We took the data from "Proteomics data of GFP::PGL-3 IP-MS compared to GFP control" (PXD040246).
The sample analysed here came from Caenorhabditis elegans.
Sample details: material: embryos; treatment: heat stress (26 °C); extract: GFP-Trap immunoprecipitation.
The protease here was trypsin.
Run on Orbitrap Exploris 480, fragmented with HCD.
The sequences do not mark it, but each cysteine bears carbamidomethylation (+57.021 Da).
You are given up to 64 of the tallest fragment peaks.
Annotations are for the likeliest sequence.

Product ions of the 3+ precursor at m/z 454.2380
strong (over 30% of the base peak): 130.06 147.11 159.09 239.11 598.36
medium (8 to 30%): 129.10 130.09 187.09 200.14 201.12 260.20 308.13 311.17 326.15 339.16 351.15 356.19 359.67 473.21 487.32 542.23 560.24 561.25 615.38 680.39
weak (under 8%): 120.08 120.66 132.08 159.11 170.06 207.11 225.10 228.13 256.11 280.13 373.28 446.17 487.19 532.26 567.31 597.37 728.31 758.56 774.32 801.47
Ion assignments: 147.11 [y1]; 260.20 [y2]; 373.28 [y3]; 487.32 [y4]; 615.38 [y5]; 801.47 [y6]; 239.11 [b2]; 326.15 [b3]; 473.21 [b4]; 560.24 [b5]; 129.10 [y1-18]; 130.09 [y1-17]; 598.36 [y5-17]; 308.13 [b3-18]; 542.23 [b5-18]; 728.31 [b6-18]; 200.14 [NI-28 internal]; 225.10 [HS internal]; 228.13 [NI internal]; 356.19 [QNI internal]; 120.08 [imm. F]; 159.09 [imm. W]
Proposed sequence: THSFSWQNIIK (prob. 99%)
Modified residues: none
Chemical formula: C63H93N17O17
Precursor error: -1.0 ppm
Matched intensity: 69%
Backbone bonds with an ion: 9 of 10
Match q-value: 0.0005
From protein: Moesin/ezrin/radixin homolog 1 (frm-1, G5EEG8)
Residues the ladder does not order: T1-H2